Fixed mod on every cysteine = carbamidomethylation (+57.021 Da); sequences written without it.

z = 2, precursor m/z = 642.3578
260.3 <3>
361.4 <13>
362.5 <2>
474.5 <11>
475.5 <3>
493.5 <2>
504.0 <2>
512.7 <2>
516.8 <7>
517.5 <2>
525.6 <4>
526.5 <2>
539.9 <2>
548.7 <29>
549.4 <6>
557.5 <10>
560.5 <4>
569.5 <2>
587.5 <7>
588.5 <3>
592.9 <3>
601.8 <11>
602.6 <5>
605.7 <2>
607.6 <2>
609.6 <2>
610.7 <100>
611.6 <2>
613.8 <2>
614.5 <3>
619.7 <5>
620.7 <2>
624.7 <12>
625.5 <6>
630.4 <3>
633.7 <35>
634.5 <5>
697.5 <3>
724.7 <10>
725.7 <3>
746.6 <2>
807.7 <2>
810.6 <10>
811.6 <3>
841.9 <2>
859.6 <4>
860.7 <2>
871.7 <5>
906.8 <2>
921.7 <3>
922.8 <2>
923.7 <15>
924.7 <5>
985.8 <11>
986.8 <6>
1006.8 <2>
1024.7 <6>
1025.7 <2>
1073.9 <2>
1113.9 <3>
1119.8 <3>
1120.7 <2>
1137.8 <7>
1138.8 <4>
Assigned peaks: 260.3 (y2), 361.4 (y3), 474.5 (y4), 587.5 (y5), 724.7 (y6), 871.7 (y7), 985.8 (y8), 493.5 (y8^2+), 1113.9 (y9), 557.5 (y9^2+), 560.5 (b5), 697.5 (b6), 810.6 (b7), 923.7 (b8), 1024.7 (b9), 1137.8 (b10), 548.7 (y9-18^2+), 1119.8 (b10-18), 633.7 (precursor-18^2+), 362.5 (y3 isotope), 475.5 (y4 isotope), 588.5 (y5 isotope), 725.7 (y6 isotope), 811.6 (b7 isotope), 924.7 (b8 isotope), 986.8 (y8 isotope), 1025.7 (b9 isotope), 1138.8 (b10 isotope)
Interpretation: GLQNM(+15.99)HLLTLK
Posterior probability: 99%
Error: -4.4 ppm | Intensity explained: 50% | Species: Homo sapiens | Observed mass: 1282.701 Da | Stretches of unproven order: G1-L2

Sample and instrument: Material from Homo sapiens was analysed. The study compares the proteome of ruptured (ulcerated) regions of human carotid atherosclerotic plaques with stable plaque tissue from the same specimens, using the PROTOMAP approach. The sample: material: carotid atherosclerotic plaque tissue; clinical group: carotid atherosclerosis; method: SDS-PAGE in-gel tryptic digest, label-free LC-MS/MS; fraction: gel band 8. For digestion, trypsin was used. Dissociation method: CID. Fragment m/z values are accurate only to about 0.5.